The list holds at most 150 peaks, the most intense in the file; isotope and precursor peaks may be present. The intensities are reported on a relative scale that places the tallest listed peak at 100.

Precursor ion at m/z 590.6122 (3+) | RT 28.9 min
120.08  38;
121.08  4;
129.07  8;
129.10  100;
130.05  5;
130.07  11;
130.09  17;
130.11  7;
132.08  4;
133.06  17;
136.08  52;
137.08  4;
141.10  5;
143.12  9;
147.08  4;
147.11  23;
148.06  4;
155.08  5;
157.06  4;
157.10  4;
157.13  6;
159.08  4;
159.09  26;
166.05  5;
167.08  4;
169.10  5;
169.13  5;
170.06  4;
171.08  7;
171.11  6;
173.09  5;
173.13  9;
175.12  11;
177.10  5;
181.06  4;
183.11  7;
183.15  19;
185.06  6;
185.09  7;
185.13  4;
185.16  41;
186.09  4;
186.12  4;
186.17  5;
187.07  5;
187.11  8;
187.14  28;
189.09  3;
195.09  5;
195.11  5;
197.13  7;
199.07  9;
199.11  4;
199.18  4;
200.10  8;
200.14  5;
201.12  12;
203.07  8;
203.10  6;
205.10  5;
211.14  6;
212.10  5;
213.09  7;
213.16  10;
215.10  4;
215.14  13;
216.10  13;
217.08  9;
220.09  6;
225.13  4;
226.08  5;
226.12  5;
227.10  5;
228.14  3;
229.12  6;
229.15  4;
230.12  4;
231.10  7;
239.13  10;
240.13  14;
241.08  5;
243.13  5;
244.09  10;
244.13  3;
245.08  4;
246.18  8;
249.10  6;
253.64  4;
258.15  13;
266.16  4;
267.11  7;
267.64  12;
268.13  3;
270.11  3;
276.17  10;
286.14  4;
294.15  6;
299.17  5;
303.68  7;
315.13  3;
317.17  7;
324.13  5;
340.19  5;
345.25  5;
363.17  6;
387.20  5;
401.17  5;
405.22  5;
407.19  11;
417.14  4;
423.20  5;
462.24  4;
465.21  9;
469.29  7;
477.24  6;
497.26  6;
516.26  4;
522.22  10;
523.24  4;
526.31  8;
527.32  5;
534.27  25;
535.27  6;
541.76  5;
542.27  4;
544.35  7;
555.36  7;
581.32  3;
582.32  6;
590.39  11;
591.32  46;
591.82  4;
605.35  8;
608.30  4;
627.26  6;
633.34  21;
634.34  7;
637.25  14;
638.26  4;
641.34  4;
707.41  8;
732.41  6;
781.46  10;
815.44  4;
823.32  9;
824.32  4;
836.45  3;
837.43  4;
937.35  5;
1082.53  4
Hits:
  PIEHGVVTNWDDMEK | 0.99
Elemental formula: C77H116N20O26S
Theoretical neutral mass: 1768.8090 Da
Error: +3.2 ppm
Explained intensity: 30%
Cleavages seen: 12 of 14
Specificity: one end was not made by the enzyme
Order not shown by the fragments: P1-I2, M13-E14
Identified fragments: 147.11 is y1, 407.19 is y3, 522.22 is y4, 637.25 is y5, 823.32 is y6, 937.35 is y7, 211.14 is b2, 340.19 is b3, 477.24 is b4, 239.13 is b4²⁺, 534.27 is b5, 267.64 is b5²⁺, 633.34 is b6, 317.17 is b6²⁺, 732.41 is b7, 129.10 is y1-H2O, 130.09 is y1-NH3, 258.15 is y2-H2O, 516.26 is b5-H2O, 815.44 is b8-H2O, 183.15 is a2, 294.15 is internal HGV, 324.13 is internal EHG, 417.14 is internal WDD, 423.20 is internal EHGV, 159.09 is imm(W), 535.27 is b5 isotope, 634.34 is b6 isotope, 824.32 is y6 isotope

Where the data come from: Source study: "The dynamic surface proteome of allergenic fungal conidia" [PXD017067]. Experimental condition: organism: Alternaria alternata; material: resting conidia. The digesting enzyme was trypsin. Which instrument? Q Exactive.